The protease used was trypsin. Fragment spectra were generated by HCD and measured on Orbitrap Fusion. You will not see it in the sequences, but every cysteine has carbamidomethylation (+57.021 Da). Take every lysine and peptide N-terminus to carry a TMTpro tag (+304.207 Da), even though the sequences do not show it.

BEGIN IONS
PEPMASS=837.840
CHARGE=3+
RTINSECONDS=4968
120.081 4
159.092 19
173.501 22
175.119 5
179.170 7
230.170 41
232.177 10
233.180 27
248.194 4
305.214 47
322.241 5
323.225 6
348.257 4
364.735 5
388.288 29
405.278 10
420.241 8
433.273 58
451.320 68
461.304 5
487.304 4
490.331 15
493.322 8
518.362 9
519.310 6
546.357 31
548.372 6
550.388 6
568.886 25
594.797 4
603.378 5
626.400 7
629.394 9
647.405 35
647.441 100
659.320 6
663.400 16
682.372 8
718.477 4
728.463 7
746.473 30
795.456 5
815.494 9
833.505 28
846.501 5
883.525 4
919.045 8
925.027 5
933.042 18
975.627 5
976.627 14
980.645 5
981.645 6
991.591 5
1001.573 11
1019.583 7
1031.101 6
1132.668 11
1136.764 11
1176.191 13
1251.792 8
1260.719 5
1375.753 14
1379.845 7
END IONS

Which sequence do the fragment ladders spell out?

Precursor m/z 837.840, charge 3+, neutral mass 2510.498 Da.

From a start of water plus a proton (19.018), the y ions read from the C-terminal end:
y1 451.320: +432.302 = K(+304.21)
y2 550.388: +99.068 = V
y3 647.441: +97.053 = P
y5 1136.764: +489.323 = maybe G + K(+304.21); order not shown
y6 1251.792: +115.028 = D
y7 1379.845: +128.053 = Q
Beyond the last y ion, up to the whole peptide (MH+): 1131.66 = a stretch that the mass alone does not identify

b series, read from the N-terminus, starting from a proton (1.007):
b1 433.273: +432.266 = Q with the terminal +304.21
b2 546.357: +113.084 = L/I
b3 647.405: +101.048 = T
b4 746.473: +99.068 = V
b5 833.505: +87.032 = S
b6 1019.583: +186.078 = W
b7 1132.668: +113.085 = L/I
b8 1260.719: +128.051 = Q
b9 1375.753: +115.034 = D

What the steps support is QLTVSWLQD{489.323}PVK; they leave the rest open. Each L may be isoleucine.

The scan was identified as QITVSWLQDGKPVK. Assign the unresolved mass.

489.323 = GK[+304.2071] (calculated 489.324)
Whole peptide: calculated 2510.504 Da, measured 2510.498.

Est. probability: 0.99
Assigned peaks:
- immonium W, 159.092
- intact tag, 305.214
- a1, 405.278
- b1, 433.273
- y1, 451.320
- int. GK, 490.331
- a2, 518.362
- b2, 546.357
- y2, 550.388
- y5^2, 568.886
- y6^2, 626.400
- b3-H2O, 629.394
- b3, 647.405
- y3, 647.441
- a4, 718.477
- b4-H2O, 728.463
- b4, 746.473
- b5-H2O, 815.494
- b5, 833.505
- y10^2, 883.525
- b11^2, 933.042
- a6, 991.591
- b6-H2O, 1001.573
- b6, 1019.583
- b13^2, 1031.101
- b7, 1132.668
- y5, 1136.764
- y6, 1251.792
- b8, 1260.719
- b9, 1375.753
- y7, 1379.845